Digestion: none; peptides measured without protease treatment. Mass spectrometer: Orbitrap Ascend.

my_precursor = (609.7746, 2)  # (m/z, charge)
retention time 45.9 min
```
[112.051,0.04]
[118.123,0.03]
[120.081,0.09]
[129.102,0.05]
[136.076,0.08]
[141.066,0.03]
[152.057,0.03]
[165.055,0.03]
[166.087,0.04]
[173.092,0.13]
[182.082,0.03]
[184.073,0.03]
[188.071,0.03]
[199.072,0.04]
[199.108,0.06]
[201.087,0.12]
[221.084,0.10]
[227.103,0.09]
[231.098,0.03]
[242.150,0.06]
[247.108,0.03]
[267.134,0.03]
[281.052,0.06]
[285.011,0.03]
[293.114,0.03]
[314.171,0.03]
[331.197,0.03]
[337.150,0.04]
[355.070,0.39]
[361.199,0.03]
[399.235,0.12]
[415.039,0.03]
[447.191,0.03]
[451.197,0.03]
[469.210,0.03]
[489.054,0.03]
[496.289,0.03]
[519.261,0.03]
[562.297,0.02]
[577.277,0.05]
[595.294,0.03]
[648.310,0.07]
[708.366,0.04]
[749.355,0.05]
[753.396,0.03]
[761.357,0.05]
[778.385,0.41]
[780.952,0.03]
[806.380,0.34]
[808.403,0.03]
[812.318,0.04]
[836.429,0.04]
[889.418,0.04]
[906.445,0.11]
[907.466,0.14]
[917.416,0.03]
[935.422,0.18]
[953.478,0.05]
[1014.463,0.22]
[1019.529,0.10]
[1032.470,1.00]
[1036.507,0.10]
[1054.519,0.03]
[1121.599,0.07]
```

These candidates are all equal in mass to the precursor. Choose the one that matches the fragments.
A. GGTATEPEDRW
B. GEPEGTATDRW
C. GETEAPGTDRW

B - GEPEGTATDRW. Count the b and y ions that match: 2 for A, 8 for B and 4 for C.

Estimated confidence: very strong
Identified fragments:
  361.199 y(2)
  577.277 y(4)
  648.310 y(5)
  749.355 y(6)
  806.380 y(7)
  917.416 y(8)-H2O
  935.422 y(8)
  1014.463 b(10)
  1032.470 y(9)
Likely co-fragmented peptide: AELQPRGSNTF (2+), giving y(1) 166.087, b(2) 201.087, y(2) 267.134, b(3) 314.171, y(7) 778.385, y(8) 906.445, b(9) 953.478, y(9) 1019.529